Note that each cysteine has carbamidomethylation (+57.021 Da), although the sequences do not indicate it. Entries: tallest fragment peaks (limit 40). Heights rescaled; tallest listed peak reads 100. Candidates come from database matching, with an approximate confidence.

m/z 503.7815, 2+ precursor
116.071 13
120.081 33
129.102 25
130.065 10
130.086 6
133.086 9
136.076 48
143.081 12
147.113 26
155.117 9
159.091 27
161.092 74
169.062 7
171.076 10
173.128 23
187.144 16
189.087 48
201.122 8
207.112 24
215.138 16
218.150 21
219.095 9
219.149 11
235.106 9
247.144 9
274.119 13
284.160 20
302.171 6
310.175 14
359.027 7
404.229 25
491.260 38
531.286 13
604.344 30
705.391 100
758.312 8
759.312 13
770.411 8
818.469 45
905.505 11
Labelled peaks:
  147.113 y1 +K
  218.150 y2 +A
  404.229 y3 +W
  491.260 y4 +S
  604.344 y5 +L
  705.391 y6 +T
  818.469 y7 +I
  905.505 y8 +S
  189.087 b2 +TS
  302.171 b3 +I
  129.102 y1-H2O
  130.086 y1-NH3
  201.122 y2-NH3
  171.076 b2-H2O
  284.160 b3-H2O
  161.092 a2
  187.144 internal IT-CO
  215.138 internal IT
  274.119 internal SW
  159.091 immonium W
Plausible peptides: {"TSITLSWAK": "99%"}
Formula: C46H75N11O14 | Matched intensity: 66% | Bond coverage: 8 of 8 | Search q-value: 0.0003 | Source protein: Titin isoform X1 (ttn.2, A0AC58GHF7) | Residues: 17204-17212 | Organism: Danio rerio | Stretches of unproven order: none

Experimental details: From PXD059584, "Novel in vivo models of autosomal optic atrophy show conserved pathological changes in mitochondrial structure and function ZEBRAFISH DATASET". The sample was prepared from Danio rerio. Experimental condition: material: larval heads. Proteins were digested with trypsin. These spectra were measured on Q Exactive. Note that fragments of known charge are reported as if singly charged.